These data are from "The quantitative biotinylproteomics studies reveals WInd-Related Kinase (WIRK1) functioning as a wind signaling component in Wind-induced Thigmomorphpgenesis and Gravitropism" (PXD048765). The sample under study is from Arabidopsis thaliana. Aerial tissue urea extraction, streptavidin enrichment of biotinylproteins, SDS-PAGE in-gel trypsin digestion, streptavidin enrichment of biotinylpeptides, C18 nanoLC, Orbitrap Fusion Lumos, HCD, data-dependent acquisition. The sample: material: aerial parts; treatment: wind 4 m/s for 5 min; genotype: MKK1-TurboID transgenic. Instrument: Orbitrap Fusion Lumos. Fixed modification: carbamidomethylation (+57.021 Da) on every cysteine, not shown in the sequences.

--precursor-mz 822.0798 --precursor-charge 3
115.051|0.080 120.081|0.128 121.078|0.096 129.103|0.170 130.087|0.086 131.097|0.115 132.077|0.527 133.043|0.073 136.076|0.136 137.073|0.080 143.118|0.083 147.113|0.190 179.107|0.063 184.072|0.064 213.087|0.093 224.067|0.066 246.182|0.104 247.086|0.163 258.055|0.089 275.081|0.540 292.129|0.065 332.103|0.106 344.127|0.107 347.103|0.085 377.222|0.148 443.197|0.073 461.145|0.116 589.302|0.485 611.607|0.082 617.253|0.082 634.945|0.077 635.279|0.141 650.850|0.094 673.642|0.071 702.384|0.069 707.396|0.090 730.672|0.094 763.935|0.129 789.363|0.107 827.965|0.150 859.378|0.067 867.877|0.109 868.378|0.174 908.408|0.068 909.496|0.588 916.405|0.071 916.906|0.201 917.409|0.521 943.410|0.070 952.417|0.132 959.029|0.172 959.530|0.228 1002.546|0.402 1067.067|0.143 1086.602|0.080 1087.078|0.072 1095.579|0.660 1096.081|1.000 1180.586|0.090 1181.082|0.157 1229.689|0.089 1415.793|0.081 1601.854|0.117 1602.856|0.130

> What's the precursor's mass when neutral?
2463.218 Da, found by subtracting 1.00728 from the m/z and multiplying the difference by 3.

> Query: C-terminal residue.
Lysine, symbol K.

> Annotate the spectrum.
129.103: y(1)-H2O, 130.087: y(1)-NH3, 133.043: Imm-C(cam), 136.076: Imm-Y, 147.113: y(1), 213.087: internal PD, 246.182: y(2), 247.086: a(2), 258.055: b(2)-NH3, 275.081: b(2), 292.129: internal YQ, 332.103: b(3), 344.127: internal PDM, 347.103: internal CGE, 377.222: y(3), 443.197: internal PDMV, 461.145: b(4), 589.302: y(5), 650.850: y(11) 2+, 702.384: y(6), 707.396: y(12) 2+, 763.935: y(13) 2+, 827.965: y(14) 2+, 909.496: y(15) 2+, 959.029: y(16) 2+, 959.530: y(16) 2+ M+1, 1002.546: y(17) 2+, 1067.067: y(18) 2+, 1086.602: y(9), 1095.579: y(19) 2+, 1096.081: y(19) 2+ M+1

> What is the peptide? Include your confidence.
NCGESVYQLIVDRDILPDMVK
P(correct): 0.99
Alternatives: none

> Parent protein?
TOM1-like protein 3 (TOL3, Q9LPL6), residues 71 to 91.

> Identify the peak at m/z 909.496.
The signal at m/z 909.496 is annotated y(15) 2+: the last 15 residues (YQLIVDRDILPDMVK), charge 2+.

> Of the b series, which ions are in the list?
b2, b3 and b4.